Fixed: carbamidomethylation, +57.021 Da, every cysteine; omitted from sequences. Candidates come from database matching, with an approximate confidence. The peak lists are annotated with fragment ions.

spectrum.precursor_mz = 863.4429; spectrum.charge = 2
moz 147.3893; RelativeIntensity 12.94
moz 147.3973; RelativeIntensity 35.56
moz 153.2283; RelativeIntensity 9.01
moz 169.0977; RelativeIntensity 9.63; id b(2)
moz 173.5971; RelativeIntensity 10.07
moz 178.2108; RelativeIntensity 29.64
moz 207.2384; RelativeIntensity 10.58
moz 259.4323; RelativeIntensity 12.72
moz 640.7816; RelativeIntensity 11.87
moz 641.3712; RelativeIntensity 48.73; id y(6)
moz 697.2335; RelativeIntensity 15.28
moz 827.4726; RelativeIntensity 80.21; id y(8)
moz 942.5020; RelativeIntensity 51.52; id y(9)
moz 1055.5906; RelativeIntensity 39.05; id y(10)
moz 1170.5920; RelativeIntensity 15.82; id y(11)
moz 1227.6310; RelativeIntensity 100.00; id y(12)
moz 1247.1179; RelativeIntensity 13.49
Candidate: APTTQGDLN(+0.98)SVPNAAIR 0.90
PTMs: deamidation on N9
Chemical formula: C72H120N22O27
Error: +1.1 ppm
Intensity explained: 68%
Bonds covered: 7 of 16
Protein: Collagen alpha-1(IV) chain (LOC113501211, A0A7E5WD26)
Protein positions: 1761-1777
Organism: Trichoplusia ni
Neutral mass: 1724.871 Da
Residues whose order the peaks leave open: A1-P2, T3-Q5, S10-V11, P12-R17

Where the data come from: Species listed for the study: Spodoptera frugiperda and Trichoplusia ni. Recorded for this sample: strain: High Five; material: cells; extract: tryptic peptides, high pH reversed-phase prefractionated; method: MaxQuant Andromeda peak list, HCD FTMS. Digestion of the proteins employed trypsin. Fragments with a clear isotope pattern were recalculated as singly charged ions.